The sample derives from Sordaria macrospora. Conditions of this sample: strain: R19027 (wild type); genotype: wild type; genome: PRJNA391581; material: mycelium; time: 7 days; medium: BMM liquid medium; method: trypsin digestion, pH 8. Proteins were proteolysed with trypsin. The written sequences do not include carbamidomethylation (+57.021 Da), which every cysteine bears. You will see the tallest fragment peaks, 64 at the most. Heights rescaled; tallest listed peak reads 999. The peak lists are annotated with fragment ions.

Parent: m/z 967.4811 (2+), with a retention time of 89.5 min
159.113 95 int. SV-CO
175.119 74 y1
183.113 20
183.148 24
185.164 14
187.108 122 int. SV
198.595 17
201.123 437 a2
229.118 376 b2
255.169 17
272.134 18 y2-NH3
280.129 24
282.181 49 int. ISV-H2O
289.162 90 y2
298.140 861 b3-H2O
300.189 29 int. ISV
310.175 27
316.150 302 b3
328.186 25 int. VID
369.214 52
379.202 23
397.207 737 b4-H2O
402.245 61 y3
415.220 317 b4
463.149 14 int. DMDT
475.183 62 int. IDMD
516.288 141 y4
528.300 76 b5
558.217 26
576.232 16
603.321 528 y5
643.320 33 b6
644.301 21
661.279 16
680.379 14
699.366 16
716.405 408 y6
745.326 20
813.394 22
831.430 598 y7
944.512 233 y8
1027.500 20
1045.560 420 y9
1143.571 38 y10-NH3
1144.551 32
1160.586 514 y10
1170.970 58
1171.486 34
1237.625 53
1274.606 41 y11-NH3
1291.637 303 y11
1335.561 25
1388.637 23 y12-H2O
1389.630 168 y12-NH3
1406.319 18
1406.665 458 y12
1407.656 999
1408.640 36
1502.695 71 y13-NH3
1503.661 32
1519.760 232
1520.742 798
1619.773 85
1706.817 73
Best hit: DISVIDMDTIDISNLNR
Match probability: 0.99
Mass error: +0.7 ppm; Explained intensity: 73%; Cleavages seen: 15 of 16; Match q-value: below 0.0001; Source protein: NEDD8-activating enzyme E1 catalytic subunit (SMACR_05822, A0A8S8ZHT9)